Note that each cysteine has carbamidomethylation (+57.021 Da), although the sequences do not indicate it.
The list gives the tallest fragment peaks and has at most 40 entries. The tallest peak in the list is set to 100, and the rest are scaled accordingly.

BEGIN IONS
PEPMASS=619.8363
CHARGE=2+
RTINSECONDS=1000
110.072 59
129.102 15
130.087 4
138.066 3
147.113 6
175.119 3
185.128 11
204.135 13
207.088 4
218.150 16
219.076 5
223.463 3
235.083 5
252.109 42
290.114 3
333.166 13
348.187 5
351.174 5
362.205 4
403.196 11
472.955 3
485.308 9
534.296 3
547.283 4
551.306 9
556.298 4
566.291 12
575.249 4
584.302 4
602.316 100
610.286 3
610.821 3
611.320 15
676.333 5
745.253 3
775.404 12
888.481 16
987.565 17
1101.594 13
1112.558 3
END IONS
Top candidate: HNVIVGRN(deam)GSGK
Confidence: 0.99
Formula: C51H87N19O17; Mass error: +4.3 ppm; Explained intensity: 54%; Protein match: Structural maintenance of chromosomes protein 3 (SMC3, Q9UQE7); Protein positions: 27-38; Species: Homo sapiens; Residues the ladder does not order: G6-N8, G9-S10
Fragment ions: y1 (147.113), y2 (204.135), y4 (348.187), y7 (676.333), y8 (775.404), y9 (888.481), y10 (987.565), y11 (1101.594), y11^2 (551.306), b2 (252.109), b3 (351.174), y1-H2O (129.102), y1-NH3 (130.087), b2-NH3 (235.083), b3-H2O (333.166), prec-H2O^2 (610.821), prec-NH3^2 (611.320), imm(H) (110.072)

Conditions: The sample was prepared from Homo sapiens. The sample: method: Q Exactive, LC-MS/MS. For digestion, trypsin was used. Note that fragmentation was by HCD.